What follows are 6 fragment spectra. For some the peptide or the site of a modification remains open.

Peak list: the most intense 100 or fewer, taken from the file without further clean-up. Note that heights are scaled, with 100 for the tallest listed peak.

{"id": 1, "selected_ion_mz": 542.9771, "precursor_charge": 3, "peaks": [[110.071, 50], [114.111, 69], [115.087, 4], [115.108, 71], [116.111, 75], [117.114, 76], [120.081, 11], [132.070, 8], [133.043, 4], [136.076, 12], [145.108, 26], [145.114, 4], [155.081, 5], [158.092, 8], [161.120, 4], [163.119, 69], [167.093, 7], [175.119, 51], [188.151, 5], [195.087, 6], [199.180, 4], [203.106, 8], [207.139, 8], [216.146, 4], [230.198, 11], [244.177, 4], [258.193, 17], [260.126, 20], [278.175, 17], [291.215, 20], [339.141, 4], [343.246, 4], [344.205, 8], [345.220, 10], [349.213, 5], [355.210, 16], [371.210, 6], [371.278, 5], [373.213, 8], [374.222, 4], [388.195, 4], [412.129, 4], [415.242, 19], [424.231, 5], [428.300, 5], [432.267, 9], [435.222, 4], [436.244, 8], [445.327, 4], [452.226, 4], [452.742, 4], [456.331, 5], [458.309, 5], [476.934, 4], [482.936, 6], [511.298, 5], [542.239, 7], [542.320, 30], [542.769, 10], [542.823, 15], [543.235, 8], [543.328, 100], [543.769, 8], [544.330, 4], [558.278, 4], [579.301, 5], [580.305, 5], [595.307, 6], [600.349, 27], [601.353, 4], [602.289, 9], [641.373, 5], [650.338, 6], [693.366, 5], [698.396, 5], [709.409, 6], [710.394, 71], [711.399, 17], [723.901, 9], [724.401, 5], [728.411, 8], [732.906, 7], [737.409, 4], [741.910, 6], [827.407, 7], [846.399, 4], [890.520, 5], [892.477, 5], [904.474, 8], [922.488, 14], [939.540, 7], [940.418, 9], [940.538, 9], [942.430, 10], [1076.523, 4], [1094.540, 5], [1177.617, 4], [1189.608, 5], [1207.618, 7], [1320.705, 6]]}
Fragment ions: -
Likeliest peptide: no reliable match

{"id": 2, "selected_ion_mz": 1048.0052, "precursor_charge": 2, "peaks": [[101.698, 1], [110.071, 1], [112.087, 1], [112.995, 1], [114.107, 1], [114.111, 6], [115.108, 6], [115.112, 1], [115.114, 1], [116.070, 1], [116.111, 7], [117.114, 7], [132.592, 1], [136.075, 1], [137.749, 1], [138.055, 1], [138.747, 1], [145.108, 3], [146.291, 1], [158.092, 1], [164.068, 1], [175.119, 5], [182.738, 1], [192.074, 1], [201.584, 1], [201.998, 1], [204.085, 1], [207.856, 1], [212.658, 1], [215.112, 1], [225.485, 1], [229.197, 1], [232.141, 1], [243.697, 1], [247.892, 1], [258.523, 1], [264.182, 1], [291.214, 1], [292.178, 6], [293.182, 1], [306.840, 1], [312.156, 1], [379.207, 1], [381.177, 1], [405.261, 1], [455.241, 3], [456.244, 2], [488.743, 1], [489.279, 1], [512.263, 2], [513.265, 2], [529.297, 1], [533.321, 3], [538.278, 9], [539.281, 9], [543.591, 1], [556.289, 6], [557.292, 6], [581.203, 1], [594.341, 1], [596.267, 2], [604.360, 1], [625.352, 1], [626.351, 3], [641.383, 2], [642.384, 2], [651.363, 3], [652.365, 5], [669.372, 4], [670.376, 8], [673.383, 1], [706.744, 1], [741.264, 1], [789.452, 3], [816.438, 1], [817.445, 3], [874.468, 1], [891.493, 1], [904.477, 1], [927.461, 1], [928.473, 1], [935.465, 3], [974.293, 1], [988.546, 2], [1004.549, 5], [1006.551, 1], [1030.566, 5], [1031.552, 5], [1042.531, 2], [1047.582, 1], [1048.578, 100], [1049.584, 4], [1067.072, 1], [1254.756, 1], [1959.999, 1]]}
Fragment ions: -
Likeliest peptide: no confident match

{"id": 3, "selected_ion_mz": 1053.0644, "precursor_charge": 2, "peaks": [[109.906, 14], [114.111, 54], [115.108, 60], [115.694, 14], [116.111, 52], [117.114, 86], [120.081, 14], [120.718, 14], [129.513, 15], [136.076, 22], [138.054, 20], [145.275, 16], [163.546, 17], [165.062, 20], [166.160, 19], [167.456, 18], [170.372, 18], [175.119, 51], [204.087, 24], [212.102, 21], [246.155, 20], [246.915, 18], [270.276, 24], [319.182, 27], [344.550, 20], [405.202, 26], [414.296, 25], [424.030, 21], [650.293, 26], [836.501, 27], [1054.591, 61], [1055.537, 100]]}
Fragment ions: -
Likeliest peptide: none found

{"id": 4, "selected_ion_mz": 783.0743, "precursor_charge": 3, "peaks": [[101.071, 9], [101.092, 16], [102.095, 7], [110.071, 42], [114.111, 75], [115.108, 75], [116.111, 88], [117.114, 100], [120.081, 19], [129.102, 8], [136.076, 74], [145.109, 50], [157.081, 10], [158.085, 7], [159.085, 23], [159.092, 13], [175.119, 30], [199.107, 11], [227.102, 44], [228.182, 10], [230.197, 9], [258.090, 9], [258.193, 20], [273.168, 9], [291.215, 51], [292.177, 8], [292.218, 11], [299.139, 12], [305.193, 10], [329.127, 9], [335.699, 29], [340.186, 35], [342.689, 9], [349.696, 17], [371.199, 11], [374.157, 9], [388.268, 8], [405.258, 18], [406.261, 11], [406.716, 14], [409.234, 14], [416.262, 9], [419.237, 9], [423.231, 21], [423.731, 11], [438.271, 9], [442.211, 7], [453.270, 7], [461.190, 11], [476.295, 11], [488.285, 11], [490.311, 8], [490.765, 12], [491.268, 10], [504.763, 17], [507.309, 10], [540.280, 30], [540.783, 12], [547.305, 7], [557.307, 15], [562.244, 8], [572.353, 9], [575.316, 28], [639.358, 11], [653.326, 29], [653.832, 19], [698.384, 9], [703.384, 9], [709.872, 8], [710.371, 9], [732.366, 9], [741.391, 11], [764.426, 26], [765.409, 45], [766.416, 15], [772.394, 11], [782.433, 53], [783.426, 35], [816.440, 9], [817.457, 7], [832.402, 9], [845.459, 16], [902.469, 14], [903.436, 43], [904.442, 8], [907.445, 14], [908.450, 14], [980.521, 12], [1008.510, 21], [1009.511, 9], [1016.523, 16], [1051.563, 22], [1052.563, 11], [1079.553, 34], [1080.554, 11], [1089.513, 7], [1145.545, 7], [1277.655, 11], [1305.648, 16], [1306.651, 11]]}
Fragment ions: -
Likeliest peptide: unidentified

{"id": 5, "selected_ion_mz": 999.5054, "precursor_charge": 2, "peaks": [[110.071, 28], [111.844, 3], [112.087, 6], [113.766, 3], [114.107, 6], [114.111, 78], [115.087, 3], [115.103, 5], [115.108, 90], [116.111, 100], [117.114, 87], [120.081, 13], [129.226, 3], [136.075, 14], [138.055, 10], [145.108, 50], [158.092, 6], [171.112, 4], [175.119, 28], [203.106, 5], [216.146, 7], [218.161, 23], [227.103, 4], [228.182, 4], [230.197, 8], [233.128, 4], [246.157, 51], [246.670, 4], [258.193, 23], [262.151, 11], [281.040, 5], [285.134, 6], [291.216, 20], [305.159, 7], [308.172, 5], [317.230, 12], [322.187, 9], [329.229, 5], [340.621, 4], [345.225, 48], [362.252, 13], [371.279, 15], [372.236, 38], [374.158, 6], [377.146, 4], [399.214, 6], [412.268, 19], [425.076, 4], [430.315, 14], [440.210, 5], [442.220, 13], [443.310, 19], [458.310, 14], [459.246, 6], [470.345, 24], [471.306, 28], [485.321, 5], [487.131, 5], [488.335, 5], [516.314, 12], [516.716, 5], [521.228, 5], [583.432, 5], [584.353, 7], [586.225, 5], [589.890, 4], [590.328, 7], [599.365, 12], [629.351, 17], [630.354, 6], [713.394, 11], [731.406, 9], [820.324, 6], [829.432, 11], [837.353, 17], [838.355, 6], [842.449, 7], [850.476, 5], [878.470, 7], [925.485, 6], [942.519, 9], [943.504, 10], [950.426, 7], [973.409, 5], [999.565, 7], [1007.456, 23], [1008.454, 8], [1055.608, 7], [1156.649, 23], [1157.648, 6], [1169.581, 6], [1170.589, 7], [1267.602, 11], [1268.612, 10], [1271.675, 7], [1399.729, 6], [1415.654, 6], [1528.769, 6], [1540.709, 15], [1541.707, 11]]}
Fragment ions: -
Likeliest peptide: unidentified

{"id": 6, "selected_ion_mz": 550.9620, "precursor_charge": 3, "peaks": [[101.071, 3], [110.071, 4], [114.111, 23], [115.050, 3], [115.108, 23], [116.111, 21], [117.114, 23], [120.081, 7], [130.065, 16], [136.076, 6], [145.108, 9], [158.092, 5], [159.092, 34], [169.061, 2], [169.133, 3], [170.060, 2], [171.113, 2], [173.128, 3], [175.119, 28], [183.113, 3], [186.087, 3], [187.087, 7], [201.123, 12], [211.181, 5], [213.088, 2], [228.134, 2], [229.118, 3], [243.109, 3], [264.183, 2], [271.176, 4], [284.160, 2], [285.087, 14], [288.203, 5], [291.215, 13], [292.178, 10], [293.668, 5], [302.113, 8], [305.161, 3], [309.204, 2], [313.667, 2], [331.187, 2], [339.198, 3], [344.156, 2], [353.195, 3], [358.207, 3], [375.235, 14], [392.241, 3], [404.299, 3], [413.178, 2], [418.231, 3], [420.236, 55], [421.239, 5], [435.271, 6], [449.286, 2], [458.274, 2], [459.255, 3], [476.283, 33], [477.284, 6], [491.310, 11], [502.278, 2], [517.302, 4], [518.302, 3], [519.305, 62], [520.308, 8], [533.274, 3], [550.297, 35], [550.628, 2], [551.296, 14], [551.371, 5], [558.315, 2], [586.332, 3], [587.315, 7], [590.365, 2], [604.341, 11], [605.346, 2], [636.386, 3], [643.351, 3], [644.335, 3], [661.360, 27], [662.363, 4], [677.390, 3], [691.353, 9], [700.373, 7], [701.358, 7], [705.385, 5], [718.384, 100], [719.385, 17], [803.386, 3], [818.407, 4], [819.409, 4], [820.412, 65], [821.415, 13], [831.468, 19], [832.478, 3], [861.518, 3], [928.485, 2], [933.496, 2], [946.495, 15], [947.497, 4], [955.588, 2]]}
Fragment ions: 175.119 y1 +R | 288.203 y2 +I | 375.235 y3 +S | 476.283 y4 +T | 604.341 y5 +Q | 661.360 y6 +G | 331.187 y6²⁺ | 718.384 y7 +G | 831.468 y8 +L | 946.495 y9 +D | 292.178 b1 +(+144.10)-F | 420.236 b2 +Q | 519.305 b3 +V | 705.385 b4 +W | 820.412 b5 +D | 933.496 b6 +L | 158.092 y1-NH3 | 271.176 y2-NH3 | 358.207 y3-NH3 | 458.274 y4-H2O | 459.255 y4-NH3 | 586.332 y5-H2O | 587.315 y5-NH3 | 293.668 y5-H2O²⁺ | 643.351 y6-H2O | 644.335 y6-NH3 | 700.373 y7-H2O | 701.358 y7-NH3 | 928.485 y9-H2O | 502.278 b3-NH3 | 803.386 b5-NH3 | 264.183 a1 | 392.241 a2 | 491.310 a3 | 677.390 a4 | 115.050 internal GG | 171.113 internal LG | 173.128 internal SI-CO | 183.113 internal SI-H2O | 186.087 internal GQ | 201.123 internal SI | 228.134 internal QV | 229.118 internal DL | 243.109 internal GGQ | 302.113 internal WD | 344.156 internal GGQT | 101.071 imm(Q) | 120.081 imm(F) | 159.092 imm(W) | 145.108 intact tag | 114.111 reporter | 115.108 reporter | 116.111 reporter | 117.114 reporter | 421.239 b2 M+1 | 477.284 y4 M+1 | 520.308 b3 M+1 | 605.346 y5 M+1 | 662.363 y6 M+1 | 719.385 y7 M+1 | 821.415 b5 M+1 | 832.478 y8 M+1 | 947.497 y9 M+1
Likeliest peptide: (+144.10)-FQVWDLGGQTSIR
Conf.: 0.90
Close rivals: nothing close

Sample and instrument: Taxon: Mus musculus. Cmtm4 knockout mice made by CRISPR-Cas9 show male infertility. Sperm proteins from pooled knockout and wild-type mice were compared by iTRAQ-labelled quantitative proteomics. For digestion, trypsin was used. These spectra were measured on Q Exactive.